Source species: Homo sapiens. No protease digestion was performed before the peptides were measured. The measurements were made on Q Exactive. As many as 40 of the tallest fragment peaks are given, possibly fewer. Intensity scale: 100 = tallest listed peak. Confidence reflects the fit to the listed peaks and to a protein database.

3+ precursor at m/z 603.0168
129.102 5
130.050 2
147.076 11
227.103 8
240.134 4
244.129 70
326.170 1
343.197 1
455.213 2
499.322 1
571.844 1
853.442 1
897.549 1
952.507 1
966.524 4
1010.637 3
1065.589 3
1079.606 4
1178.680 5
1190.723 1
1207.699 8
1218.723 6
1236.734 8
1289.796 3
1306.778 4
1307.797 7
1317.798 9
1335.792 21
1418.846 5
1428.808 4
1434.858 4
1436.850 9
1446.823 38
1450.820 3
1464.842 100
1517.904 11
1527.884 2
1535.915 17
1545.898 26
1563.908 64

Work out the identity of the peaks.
{"y1 +Q": 147.076, "y2 +P": 244.129, "y3 +V": 343.197, "b4": 499.322, "b7 +LER": 897.549, "b8 +L": 1010.637, "b10 +PE": 1236.734, "b11 +V": 1335.792, "b12 +E": 1464.842, "b13 +V": 1563.908, "y1-NH3": 130.050, "y2-NH3": 227.103, "y3-NH3": 326.170, "y4-NH3": 455.213, "b2-H2O": 240.134, "b10-H2O": 1218.723, "b11-H2O": 1317.798, "b12-H2O": 1446.823, "b13-H2O": 1545.898, "a11": 1307.797, "a12": 1436.850, "a13": 1535.915}

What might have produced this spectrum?
- EKKLLERLPEVEVPQ, probability 99%

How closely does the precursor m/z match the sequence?
By calculation the m/z is 603.0156, which means an error of +1.9 ppm.

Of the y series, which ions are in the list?
y1, y2 and y3.

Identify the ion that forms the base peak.
You are looking at b12 at m/z 1464.842, which corresponds to the first 12 residues (EKKLLERLPEVE), charge 1+.

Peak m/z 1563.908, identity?
The annotation at m/z 1563.908 is b13, which stands for the first 13 residues (EKKLLERLPEVEV), charge 1+.